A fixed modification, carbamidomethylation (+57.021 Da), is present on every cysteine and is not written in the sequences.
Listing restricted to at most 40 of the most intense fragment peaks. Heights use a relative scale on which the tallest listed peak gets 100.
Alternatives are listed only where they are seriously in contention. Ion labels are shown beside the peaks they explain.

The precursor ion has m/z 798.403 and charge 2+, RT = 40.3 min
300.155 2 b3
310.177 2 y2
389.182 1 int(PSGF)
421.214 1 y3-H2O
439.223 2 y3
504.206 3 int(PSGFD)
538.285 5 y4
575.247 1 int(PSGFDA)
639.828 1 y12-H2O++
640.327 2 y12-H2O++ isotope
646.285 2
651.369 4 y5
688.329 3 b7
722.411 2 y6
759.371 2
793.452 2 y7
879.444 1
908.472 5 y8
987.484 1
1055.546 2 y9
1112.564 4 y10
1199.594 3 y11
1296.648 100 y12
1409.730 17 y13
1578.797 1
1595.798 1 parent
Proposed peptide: GELPSGFDAAIVEYK 99%
Mods: none
Monoisotopic mass: 1594.7879 Da
Explained intensity: 95%
Backbone bonds with an ion: 12 of 14
Source protein: Transketolase (tkt, Q57BF3)
Location: 328-342
Protein's organism: Brucella abortus
Order not shown by the fragments: G1-E2, Y14-K15

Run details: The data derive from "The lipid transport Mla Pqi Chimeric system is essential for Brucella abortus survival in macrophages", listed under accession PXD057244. The material is from Brucella abortus. Sample details: material: cell lysate; extract: Strep-tag affinity pull-down of MpcA (MagStrep XT beads). Digested with trypsin. The mass spectrometer used for acquisition was timsTOF Pro.